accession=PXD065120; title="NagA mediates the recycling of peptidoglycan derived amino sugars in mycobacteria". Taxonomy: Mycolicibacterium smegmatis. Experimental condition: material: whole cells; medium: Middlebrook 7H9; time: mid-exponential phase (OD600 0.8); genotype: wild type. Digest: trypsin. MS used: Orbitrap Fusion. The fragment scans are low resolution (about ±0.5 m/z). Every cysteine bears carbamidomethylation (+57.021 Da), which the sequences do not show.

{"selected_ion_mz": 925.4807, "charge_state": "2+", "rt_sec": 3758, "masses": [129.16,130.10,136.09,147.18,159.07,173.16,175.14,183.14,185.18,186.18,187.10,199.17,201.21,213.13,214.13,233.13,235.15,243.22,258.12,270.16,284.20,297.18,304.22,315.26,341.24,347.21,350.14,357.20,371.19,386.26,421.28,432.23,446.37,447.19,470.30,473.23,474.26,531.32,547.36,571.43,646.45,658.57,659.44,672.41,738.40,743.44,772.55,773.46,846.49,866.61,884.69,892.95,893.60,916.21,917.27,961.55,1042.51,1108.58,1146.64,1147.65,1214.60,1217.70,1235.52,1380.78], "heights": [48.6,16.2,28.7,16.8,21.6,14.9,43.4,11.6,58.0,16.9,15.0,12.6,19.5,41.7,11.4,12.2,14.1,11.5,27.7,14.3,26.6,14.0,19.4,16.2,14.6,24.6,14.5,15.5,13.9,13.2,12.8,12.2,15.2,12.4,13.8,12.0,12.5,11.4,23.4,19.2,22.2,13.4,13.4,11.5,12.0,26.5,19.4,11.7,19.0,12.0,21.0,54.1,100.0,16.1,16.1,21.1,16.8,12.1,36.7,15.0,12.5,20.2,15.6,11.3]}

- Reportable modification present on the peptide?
  None to report.

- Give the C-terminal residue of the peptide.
  K, that is, lysine.

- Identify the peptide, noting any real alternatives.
  * LVAGEYAGQDAEVTVTVK	99%

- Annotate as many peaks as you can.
  y1-H2O = 129.16; Imm-Y = 136.09; y1 = 147.18; a2 = 185.18; b2 = 213.13; b3 = 284.20; b4 = 341.24; y3 = 347.21; y4 = 446.37; b5 = 470.30; y5 = 547.36; y6 = 646.45; b8-H2O = 743.44; y8 = 846.49; y9 = 961.55; y11 = 1146.64; y11 iso1 = 1147.65; y12 = 1217.70; y13 = 1380.78

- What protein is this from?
  Trigger factor (tig, A0R199), residues 218 to 235.

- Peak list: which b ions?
  b2, b3, b4 and b5.

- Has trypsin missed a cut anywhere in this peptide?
  None were missed.